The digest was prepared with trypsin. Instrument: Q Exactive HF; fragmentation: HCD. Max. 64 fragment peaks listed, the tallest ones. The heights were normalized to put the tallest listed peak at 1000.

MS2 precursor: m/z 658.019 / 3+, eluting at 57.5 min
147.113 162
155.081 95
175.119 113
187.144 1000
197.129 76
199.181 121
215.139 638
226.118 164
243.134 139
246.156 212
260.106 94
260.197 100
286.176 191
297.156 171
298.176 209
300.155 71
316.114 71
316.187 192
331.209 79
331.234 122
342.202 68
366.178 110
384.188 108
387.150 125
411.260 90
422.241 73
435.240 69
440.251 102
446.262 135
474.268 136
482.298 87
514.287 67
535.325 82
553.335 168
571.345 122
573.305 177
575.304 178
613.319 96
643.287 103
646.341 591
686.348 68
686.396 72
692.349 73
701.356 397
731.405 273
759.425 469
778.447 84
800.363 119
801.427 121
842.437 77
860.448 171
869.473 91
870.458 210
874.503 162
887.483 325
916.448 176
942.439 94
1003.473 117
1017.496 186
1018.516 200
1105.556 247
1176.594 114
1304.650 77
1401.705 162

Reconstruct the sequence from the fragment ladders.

For the precursor at m/z 658.019 in charge state 3+, the neutral mass is 1971.035 Da.

Beginning at water plus a proton (19.018), read the y ions from the C-terminus:
y1 147.113: +128.095 = K
y2 260.197: +113.084 = L/I
y3 331.234: +71.037 = A
y4 446.262: +115.028 = tentatively D
y5 575.304: +129.042 = E
y6 646.341: +71.037 = A
y7 759.425: +113.084 = L/I
y8 887.483: +128.058 = Q
y9 1018.516: +131.033 = M
y10 1105.556: +87.040 = S
y11 1176.594: +71.038 = A
y 1304.650: +128.056 = possibly Q, or A + G (order not shown)
y 1401.705: +97.055 = P
Interval from the last y ion to the full peptide (MH+): 570.34 = residues not identified by this step

Take a proton (1.007) as the start and read the b series from the N-terminus:
b2 215.139: +214.132 = possibly L/I + T (order not shown)
b3 316.187: +101.048 = T
b 571.345: +255.158 = possibly R + V (order not shown)

These singly charged ions give only part of the sequence: [214.132 Da]T[255.158 Da]P[128.056 Da]ASMQLAE[115.028 Da]ALK. Each L may be isoleucine.

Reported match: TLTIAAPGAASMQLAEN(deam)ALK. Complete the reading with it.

214.132: TL, 214.132 by calculation
255.158: IAA, 255.158 by calculation
128.056: GA, 128.059 by calculation
115.028: N(deam), 115.027 by calculation
Whole peptide: calculated 1971.035 Da, measured 1971.035.

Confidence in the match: confident
Peak labels: 147.113 (y1); 155.081 (int. PG); 187.144 (a2); 197.129 (b2-H2O); 215.139 (b2); 226.118 (int. APG); 260.106 (int. MQ); 260.197 (y2); 286.176 (int. TIA); 297.156 (int. AAPG); 298.176 (b3-H2O); 300.155 (int. N(deam)AL); 316.114 (int. AEN(deam)); 316.187 (b3); 331.234 (y3); 384.188 (int. PGAAS); 387.150 (int. AEN(deam)A); 411.260 (b4-H2O); 435.240 (y8-H2O++); 446.262 (y4); 482.298 (b5-H2O); 553.335 (b6-H2O); 571.345 (b6); 575.304 (y5); 646.341 (y6); 692.349 (y14-H2O++); 701.356 (y14++); 759.425 (y7); 778.447 (b9-H2O); 869.473 (y8-H2O); 870.458 (y8-NH3); 887.483 (y8); 1018.516 (y9); 1105.556 (y10); 1176.594 (y11); 1304.650 (y13); 1401.705 (y14)